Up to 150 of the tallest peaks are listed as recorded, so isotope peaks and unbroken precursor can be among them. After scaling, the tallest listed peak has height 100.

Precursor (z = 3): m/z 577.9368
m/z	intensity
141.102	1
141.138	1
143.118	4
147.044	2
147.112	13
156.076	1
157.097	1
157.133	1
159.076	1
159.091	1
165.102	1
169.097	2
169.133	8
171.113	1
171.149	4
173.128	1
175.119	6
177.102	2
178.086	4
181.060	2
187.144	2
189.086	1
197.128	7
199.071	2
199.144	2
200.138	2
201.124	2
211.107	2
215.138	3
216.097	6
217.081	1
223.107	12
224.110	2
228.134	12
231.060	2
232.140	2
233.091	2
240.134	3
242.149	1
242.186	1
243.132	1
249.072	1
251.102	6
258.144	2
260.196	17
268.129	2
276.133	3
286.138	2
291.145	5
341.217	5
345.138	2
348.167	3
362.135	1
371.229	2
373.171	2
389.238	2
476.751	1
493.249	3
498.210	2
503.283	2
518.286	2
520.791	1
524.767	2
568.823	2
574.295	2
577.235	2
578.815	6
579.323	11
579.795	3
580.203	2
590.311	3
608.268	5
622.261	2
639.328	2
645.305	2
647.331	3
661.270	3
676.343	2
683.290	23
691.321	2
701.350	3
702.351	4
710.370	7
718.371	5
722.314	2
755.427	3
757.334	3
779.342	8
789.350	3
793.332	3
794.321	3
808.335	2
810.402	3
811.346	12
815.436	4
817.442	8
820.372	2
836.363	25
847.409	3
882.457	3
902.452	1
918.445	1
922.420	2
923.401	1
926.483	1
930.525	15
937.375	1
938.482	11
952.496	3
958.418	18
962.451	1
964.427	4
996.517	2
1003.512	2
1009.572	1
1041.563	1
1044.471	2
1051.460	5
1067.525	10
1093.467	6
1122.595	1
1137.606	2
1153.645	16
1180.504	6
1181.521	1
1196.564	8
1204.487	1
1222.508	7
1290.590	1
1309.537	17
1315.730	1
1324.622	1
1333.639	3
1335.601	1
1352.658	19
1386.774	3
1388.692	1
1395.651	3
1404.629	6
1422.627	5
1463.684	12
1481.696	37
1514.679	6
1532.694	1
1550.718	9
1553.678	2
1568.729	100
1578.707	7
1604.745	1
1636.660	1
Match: YSEK(ac)EDKYEEEIK
Probability correct: 0.75
Fragment assignments: 147.112: y1, 260.196: y2, 389.238: y3, 518.286: y4, 647.331: y5, 938.482: y7, 1352.658: y10, 1481.696: y11, 1568.729: y12, 251.102: b2, 794.321: b6, 922.420: b7, 242.186: y2-H2O, 371.229: y3-H2O, 1463.684: y11-H2O, 1550.718: y12-H2O, 233.091: b2-H2O, 362.135: b3-H2O, 223.107: a2, 373.171: internal EDK, 143.118: immonium K(ac), 224.110: a2 13C

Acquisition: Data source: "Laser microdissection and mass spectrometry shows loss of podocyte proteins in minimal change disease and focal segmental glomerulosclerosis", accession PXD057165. The sample was sourced from Homo sapiens. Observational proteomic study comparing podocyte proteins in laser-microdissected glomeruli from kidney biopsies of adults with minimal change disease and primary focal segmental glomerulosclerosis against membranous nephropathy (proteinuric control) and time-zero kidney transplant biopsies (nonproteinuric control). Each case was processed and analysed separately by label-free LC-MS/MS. Sample conditions: material: kidney glomeruli (laser-microdissected, FFPE biopsy); clinical group: membranous nephropathy. Cleaved with trypsin. For these measurements the instrument was Q Exactive.